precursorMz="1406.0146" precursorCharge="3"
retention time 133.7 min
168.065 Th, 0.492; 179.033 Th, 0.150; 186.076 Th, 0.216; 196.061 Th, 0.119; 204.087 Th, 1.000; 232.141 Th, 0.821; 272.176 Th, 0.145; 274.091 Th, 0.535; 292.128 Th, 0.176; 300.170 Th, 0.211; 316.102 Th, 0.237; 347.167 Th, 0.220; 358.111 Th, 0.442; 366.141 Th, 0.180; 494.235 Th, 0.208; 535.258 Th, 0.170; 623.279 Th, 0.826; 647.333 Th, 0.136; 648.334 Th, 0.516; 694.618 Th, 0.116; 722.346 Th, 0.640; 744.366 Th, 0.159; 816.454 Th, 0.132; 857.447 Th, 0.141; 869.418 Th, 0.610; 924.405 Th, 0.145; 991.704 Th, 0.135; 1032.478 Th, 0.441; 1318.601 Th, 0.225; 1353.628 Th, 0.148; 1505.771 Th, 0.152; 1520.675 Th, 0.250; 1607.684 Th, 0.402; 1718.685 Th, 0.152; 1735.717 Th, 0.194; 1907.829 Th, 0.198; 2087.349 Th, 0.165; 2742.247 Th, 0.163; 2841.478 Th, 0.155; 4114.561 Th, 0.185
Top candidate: YNEKLPYGNQLALYQILEASTAQSDSGTQYFVEFN(+0.98)GR
Reliability: 90%
Monoisotopic mass: 4215.0073 Da; Backbone bonds with an ion: 13 of 36; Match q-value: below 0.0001; Organism: Salmo salar; Residues the ladder does not order: Y1-K4, P6-S20, T21-Q23, D25-S26, G27-Q29, G36-R37
Ions assigned: 232.141: y2; 292.128: YQ internal; 347.167: y3; 494.235: y4; 535.258: b4; 623.279: y5; 648.334: b5; 722.346: y6; 869.418: y7; 1032.478: y8; 1318.601: y11; 1520.675: y13; 1607.684: y14; 1907.829: y17

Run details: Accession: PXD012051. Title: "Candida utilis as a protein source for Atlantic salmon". Sample origin: Salmo salar. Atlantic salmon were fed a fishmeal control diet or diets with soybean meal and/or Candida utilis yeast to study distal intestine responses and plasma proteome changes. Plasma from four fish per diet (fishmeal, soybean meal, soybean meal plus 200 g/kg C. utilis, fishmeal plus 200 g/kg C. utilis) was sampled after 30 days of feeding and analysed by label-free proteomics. The sample: material: blood plasma. The peptides result from digestion with trypsin. Acquisition instrument: Q Exactive.